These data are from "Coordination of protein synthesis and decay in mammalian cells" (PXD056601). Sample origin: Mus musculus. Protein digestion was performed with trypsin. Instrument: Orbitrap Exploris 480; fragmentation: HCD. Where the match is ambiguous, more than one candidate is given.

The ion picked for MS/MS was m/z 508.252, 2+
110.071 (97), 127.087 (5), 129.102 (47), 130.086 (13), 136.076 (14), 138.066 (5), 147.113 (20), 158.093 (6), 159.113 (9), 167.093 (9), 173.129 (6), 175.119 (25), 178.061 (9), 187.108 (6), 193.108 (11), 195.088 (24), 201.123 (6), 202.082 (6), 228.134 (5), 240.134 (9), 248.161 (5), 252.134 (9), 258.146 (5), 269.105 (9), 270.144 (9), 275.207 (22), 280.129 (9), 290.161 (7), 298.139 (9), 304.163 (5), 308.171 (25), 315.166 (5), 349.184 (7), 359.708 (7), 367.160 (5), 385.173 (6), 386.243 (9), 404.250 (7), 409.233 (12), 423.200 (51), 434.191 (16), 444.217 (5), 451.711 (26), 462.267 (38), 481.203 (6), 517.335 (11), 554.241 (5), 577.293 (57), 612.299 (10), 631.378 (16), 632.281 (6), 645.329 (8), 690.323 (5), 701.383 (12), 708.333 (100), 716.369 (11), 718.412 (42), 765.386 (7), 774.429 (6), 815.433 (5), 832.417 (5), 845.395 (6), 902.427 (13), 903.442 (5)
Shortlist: {"LGHMDLSSR": "very strong, 99%"}
Mods: none; Elemental formula: C41H70N14O14S; Calculated monoisotopic mass: 1014.4917 Da; Bonds covered: 7 of 8; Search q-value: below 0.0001; From protein: Leucyl-cystinyl aminopeptidase (Lnpep, Q8C129); Protein positions: 782-790
Fragment assignments: 175.119 is y1+; 349.184 is y3+; 462.267 is y4+; 577.293 is y5+; 708.333 is y6+; 845.395 is y7+; 423.200 is y7++; 451.711 is y8++; 308.171 is b3+; 554.241 is b5+; 158.093 is y1-NH3+; 690.323 is y6-H2O+; 290.161 is b3-H2O+; 167.093 is int GH-CO; 173.129 is int LS-CO; 195.088 is int GH; 201.123 is int LS; 269.105 is int HM; 110.071 is imm(H)